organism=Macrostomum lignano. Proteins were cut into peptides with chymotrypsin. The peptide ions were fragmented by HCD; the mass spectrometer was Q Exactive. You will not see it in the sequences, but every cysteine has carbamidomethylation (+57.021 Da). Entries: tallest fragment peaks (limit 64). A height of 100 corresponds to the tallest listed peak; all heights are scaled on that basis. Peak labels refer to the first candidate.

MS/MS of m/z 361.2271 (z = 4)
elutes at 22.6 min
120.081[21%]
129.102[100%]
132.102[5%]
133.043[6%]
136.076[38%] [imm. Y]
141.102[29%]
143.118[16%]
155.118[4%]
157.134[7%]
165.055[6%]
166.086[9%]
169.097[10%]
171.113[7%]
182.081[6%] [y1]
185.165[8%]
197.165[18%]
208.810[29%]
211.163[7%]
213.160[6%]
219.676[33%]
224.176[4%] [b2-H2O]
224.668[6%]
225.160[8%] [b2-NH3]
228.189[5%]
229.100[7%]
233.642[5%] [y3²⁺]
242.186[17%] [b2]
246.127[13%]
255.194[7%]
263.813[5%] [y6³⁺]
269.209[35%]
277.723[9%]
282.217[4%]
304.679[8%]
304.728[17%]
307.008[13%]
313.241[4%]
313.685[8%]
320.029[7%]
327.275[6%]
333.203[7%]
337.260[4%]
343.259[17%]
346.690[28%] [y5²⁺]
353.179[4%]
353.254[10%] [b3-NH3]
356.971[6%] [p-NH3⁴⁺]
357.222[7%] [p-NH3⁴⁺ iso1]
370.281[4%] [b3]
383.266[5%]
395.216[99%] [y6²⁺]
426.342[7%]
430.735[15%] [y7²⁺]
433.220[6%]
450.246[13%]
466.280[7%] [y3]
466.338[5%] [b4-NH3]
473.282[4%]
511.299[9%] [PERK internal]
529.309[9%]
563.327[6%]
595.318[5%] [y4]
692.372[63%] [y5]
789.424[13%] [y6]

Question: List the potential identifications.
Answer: KIKIVAPPERKY
Estimated confidence: confident, 99%

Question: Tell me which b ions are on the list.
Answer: b2 and b3.

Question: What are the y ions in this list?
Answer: y1, y3, y4, y5, y6 and y7.

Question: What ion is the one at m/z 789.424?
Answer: The peak at m/z 789.424 comes from y6, that is, the last 6 residues (PPERKY), charge 1+.

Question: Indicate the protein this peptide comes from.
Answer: Sulfotransfer_1 domain-containing protein (A0A1I8G819), residues 945 to 956; it is shared, with other genes numbering 18.